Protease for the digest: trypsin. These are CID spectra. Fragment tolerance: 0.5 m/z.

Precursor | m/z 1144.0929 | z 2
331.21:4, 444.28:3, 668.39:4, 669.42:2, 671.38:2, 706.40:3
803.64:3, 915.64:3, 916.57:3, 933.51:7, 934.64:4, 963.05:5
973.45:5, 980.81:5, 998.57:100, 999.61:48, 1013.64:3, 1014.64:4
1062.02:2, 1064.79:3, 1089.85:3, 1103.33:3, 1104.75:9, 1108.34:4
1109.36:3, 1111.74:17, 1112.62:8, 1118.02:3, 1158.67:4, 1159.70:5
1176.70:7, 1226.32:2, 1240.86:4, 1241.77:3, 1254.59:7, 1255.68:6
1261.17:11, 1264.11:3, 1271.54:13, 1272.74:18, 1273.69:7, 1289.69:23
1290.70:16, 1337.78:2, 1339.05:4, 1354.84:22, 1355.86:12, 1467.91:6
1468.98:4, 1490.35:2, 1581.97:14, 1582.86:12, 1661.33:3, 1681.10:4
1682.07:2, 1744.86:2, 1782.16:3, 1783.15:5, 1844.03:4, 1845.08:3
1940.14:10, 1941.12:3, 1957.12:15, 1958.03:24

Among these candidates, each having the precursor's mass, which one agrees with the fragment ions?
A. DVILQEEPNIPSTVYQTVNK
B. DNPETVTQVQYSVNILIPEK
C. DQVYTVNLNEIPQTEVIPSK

The answer is DQVYTVNLNEIPQTEVIPSK, option C. Count the b and y ions that match: 1 for A, 3 for B and 18 for C.

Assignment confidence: near certain
Explained peaks:
  331.21 y3
  444.28 y4
  706.40 b6
  915.64 b8-H2O
  933.51 b8
  934.64 b8 isotope
  998.57 y9
  999.61 y9 isotope
  1013.64 y18-H2O++
  1111.74 y10
  1112.62 y10 isotope
  1158.67 b10-H2O
  1159.70 b10-NH3
  1176.70 b10
  1240.86 y11
  1241.77 y11 isotope
  1272.74 b11-NH3
  1273.69 b11-NH3 isotope
  1289.69 b11
  1290.70 b11 isotope
  1337.78 y12-NH3
  1354.84 y12
  1355.86 y12 isotope
  1467.91 y13
  1468.98 y13 isotope
  1581.97 y14
  1582.86 y14 isotope
  1681.10 y15
  1682.07 y15 isotope
  1744.86 b15
  1782.16 y16
  1844.03 b16
  1845.08 b16 isotope
  1940.14 b17-NH3
  1941.12 b17-NH3 isotope
  1957.12 b17